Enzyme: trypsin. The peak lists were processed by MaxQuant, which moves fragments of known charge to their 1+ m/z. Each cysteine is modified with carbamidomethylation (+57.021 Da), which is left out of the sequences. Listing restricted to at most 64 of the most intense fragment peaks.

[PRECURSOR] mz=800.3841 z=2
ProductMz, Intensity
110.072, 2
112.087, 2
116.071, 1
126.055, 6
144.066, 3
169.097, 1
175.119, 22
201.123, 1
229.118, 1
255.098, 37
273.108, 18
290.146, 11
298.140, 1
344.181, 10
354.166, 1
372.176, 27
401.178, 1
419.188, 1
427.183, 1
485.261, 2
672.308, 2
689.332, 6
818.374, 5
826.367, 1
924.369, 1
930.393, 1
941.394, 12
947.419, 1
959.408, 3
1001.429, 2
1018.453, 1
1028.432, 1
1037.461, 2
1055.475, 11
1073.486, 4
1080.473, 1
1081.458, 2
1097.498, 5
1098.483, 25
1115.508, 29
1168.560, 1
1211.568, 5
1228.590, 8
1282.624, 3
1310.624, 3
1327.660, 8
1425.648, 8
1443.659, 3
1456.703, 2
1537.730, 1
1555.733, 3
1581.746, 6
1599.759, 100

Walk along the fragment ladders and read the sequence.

Converting the precursor at m/z 800.3841 (2+) to neutral mass gives 1598.754 Da.

The y-ion series, read from the C-terminus, with a start of 19.018 (water plus a proton):
y1 175.119: +156.101 = R
y2 290.146: +115.027 = D
y3 419.188: +129.042 = E
y5 689.332: +270.144 = possibly N + R (order not shown)
y6 818.374: +129.042 = E
y7 947.419: +129.045 = E
y8 1018.453: +71.034 = A
y9 1115.508: +97.055 = P
y10 1228.590: +113.082 = L/I
y11 1327.660: +99.070 = V
y12 1456.703: +129.043 = E
Intact peptide (MH+) less the final y ion: 143.06 = T with the terminal +42.01

Start at 1.007 (a proton) and follow the b series from the N-terminus:
b1 144.066: +143.059 = T with the terminal +42.01
b2 273.108: +129.042 = E
b3 372.176: +99.068 = V
b4 485.261: +113.085 = L/I
b? 1310.624: +825.363 = unidentified residues
b? 1425.648: +115.024 = D
End of the b ladder to MH+ - H2O: 156.10 = R

Reading, N- to C-terminus: [+42.0106]-TEVLPAEE<270.144>EDR (unresolved stretches are given as masses). Leu and Ile weigh the same, so both are written L.

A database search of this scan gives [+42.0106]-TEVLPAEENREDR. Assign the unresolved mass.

270.144 = NR (calculated 270.144)
Peptide mass: 1598.754 Da (calculated).

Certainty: 99%
Peak assignments: 175.12 y1, 290.15 y2, 419.19 y3, 689.33 y5, 818.37 y6, 947.42 y7, 1018.45 y8, 1115.51 y9, 1228.59 y10, 1327.66 y11, 1456.70 y12, 144.07 b1, 273.11 b2, 372.18 b3, 485.26 b4, 1310.62 b11, 1425.65 b12, 401.18 y3-H2O, 672.31 y5-NH3, 930.39 y7-NH3, 1001.43 y8-NH3, 1097.50 y9-H2O, 1098.48 y9-NH3, 1211.57 y10-NH3, 255.10 b2-H2O, 354.17 b3-H2O, 116.07 a1, 344.18 a3, 1282.62 a11, 1599.76 parent, 169.10 internal PA, 201.12 internal EV-CO, 229.12 internal EV, 298.14 internal PAE, 427.18 internal PAEE, 112.09 R-NH3 immonium